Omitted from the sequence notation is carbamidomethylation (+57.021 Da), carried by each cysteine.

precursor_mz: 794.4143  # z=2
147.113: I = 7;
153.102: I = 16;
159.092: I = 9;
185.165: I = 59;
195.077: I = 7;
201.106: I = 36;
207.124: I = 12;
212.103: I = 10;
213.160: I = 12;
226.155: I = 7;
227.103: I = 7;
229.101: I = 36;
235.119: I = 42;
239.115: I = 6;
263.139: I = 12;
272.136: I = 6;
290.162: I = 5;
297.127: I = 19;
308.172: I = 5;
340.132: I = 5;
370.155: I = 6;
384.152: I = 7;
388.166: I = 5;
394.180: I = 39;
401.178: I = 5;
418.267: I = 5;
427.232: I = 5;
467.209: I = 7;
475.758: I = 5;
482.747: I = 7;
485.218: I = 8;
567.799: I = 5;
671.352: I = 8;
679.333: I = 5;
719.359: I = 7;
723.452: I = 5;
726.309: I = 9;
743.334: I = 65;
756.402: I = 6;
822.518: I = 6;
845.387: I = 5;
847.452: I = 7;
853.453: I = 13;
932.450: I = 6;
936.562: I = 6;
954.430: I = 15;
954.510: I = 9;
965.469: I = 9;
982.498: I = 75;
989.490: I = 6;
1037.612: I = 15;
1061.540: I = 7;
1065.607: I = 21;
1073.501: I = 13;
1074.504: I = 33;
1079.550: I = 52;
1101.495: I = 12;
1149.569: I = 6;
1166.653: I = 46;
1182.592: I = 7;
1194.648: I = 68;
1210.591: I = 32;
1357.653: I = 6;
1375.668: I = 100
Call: VIPERKVNEEPMF (near certain, 99%)
Modifications: none
Elemental formula: C71H114N18O21S
Error: +0.9 ppm
Share of listed intensity explained: 37%
Peaks accounted for:
147.113: I = 7 [?];
153.102: I = 16 [?];
159.092: I = 9 [?];
185.165: I = 59 [a2];
195.077: I = 7 [?];
201.106: I = 36 [?];
207.124: I = 12 [?];
212.103: I = 10 [?];
213.160: I = 12 [b2];
226.155: I = 7 [?];
227.103: I = 7 [?];
229.101: I = 36 [?];
235.119: I = 42 [?];
239.115: I = 6 [?];
263.139: I = 12 [?];
272.136: I = 6 [?];
290.162: I = 5 [?];
297.127: I = 19 [y2];
308.172: I = 5 [?];
340.132: I = 5 [?];
370.155: I = 6 [?];
384.152: I = 7 [?];
388.166: I = 5 [?];
394.180: I = 39 [y3];
401.178: I = 5 [?];
418.267: I = 5 [?];
427.232: I = 5 [?];
467.209: I = 7 [?];
475.758: I = 5 [?];
482.747: I = 7 [?];
485.218: I = 8 [?];
567.799: I = 5 [?];
671.352: I = 8 [?];
679.333: I = 5 [y11-H2O^2];
719.359: I = 7 [?];
723.452: I = 5 [b6];
726.309: I = 9 [?];
743.334: I = 65 [?];
756.402: I = 6 [?];
822.518: I = 6 [b7];
845.387: I = 5 [?];
847.452: I = 7 [?];
853.453: I = 13 [?];
932.450: I = 6 [?];
936.562: I = 6 [b8];
954.430: I = 15 [?];
954.510: I = 9 [?];
965.469: I = 9 [?];
982.498: I = 75 [?];
989.490: I = 6 [?];
1037.612: I = 15 [a9];
1061.540: I = 7 [?];
1065.607: I = 21 [b9];
1073.501: I = 13 [?];
1074.504: I = 33 [?];
1079.550: I = 52 [?];
1101.495: I = 12 [?];
1149.569: I = 6 [y9];
1166.653: I = 46 [a10];
1182.592: I = 7 [?];
1194.648: I = 68 [b10];
1210.591: I = 32 [?];
1357.653: I = 6 [y11-H2O];
1375.668: I = 100 [y11]

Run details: Derived from Caenorhabditis elegans. Sample conditions: strain: syp-4::ha(ie29); gfp::cosa-1(meIs8); genotype: HA-tagged SYP-4, GFP-tagged COSA-1; material: meiotic nuclei from germline; time: young adult (48 hours after L1); medium: peptone-enriched nematode growth medium with E. coli OP50; treatment: bait: anti-HA antibody (SYP-4::HA); extract: anti-HA immunoprecipitation, in-gel digestion. Proteolysis was carried out with chymotrypsin.